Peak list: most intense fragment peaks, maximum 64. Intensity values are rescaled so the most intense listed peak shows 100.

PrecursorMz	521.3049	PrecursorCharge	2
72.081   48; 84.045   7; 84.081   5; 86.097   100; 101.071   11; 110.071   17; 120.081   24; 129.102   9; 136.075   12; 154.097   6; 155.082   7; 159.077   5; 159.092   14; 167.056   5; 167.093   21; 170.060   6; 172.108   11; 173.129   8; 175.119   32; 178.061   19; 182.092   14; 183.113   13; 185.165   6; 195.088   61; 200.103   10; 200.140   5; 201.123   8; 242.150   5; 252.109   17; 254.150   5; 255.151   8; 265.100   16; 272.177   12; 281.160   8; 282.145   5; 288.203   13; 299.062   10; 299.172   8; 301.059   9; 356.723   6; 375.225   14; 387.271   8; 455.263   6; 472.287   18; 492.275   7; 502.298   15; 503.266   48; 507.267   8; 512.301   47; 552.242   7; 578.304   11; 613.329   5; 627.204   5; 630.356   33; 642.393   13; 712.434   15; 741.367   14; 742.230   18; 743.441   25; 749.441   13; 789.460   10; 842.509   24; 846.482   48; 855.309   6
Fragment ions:
175.119,y1 +R
387.271,y3 +LV
502.298,y4 +D
630.356,y5 +Q
743.441,y6 +I
842.509,y7 +V
200.103,b2 +QA
299.172,b3 +V
613.329,y5-NH3
182.092,b2-H2O
281.160,b3-H2O
282.145,b3-NH3
101.071,a1
172.108,a2
512.301,parent-H2O^2
72.081,Imm-V
84.045,Imm-Q-NH3
86.097,Imm-L/I
Candidate: QAVIQDLVR
ID confidence: 99%
Modified residues: none
Formula: C45H80N14O14
Calculated mass: 1040.5978 Da
Explained intensity: 40%
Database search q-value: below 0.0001
Precursor neutral mass: 1040.595 Da
Order not shown by the fragments: Q1-A2, L7-V8
Further peaks fit a co-eluting peptide: GHGFGIPSLR (2+), giving b2 195.088, b3 252.109, y2 288.203, y4 472.287, y6 642.393, y7 789.460, y8 846.482

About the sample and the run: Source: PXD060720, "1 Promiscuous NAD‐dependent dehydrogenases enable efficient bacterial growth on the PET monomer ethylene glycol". In terms of species, the sample is from Paracoccus denitrificans SD1. Conditions of this sample: material: cells. Peptides were produced with trypsin as the protease. Note that the data were acquired on Orbitrap Exploris 480 with HCD fragmentation.